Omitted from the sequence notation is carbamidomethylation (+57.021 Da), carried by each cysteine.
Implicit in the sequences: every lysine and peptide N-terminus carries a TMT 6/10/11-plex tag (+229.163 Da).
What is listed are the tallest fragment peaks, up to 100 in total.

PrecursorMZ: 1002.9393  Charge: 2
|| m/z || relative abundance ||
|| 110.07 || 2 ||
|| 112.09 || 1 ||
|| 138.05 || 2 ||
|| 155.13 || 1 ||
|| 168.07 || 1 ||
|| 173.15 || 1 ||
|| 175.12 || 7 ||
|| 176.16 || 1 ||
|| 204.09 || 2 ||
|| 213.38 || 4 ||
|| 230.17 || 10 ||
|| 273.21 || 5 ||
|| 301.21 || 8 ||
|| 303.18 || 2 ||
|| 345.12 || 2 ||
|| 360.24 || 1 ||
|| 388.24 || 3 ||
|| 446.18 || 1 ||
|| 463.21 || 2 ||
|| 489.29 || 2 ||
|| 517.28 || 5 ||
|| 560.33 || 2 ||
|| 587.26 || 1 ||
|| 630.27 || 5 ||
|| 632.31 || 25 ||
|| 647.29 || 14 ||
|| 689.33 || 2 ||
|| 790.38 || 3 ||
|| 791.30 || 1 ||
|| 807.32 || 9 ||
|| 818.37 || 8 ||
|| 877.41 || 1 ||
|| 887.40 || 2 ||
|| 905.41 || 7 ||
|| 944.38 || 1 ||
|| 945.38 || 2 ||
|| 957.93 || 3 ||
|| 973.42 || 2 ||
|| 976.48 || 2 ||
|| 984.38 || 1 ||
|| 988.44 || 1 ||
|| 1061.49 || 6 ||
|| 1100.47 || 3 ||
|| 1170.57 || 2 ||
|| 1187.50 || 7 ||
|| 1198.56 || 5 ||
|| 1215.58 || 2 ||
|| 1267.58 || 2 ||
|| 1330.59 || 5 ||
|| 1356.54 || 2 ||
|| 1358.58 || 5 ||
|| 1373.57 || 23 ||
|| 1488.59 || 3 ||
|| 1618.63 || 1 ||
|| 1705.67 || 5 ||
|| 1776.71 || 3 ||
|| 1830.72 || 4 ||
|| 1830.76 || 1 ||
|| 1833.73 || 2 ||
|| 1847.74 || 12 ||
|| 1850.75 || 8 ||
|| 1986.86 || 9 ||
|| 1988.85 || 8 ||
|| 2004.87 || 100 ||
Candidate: ASEDGESVGHCPSCQR 99%
Share of listed intensity explained: 78%; Backbone bonds with an ion: 13 of 15; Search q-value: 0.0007; From protein: Chloride intracellular channel protein 3 (CLIC3, O95833); Protein positions: 12-27; Species: Homo sapiens; Measured neutral mass: 2003.864 Da; Order taken from the database: V8-G9, P12-S13
Ions assigned:
110.07,Imm-H
112.09,Imm-R-NH3
175.12,y1
230.17,cleaved tag
273.21,a1
301.21,b1
303.18,y2
345.12,internal CPS
360.24,a2
388.24,b2
446.18,y3-NH3
463.21,y3
489.29,a3
517.28,b3
630.27,y5-NH3
632.31,b4
647.29,y5
689.33,b5
790.38,a6
807.32,y6
818.37,b6
877.41,a7
887.40,b7-H2O
905.41,b7
944.38,y7
945.38,y7 13C
984.38,y8-NH3
1061.49,b9
1100.47,y9
1187.50,y10
1198.56,b10
1330.59,a11
1356.54,y12-NH3
1358.58,b11
1373.57,y12
1488.59,y13
1830.76,b15
2004.87,precursor

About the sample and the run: The sample is from Homo sapiens. Recorded for this sample: material: esophageal biopsy; multiplexed: Barrett's esophagus, paired adjacent normal and non-Barrett's control biopsies. Proteolysis: trypsin. The mass spectrometer was Q Exactive HF-X. The peak lists were processed by MaxQuant, which moves fragments of known charge to their 1+ m/z.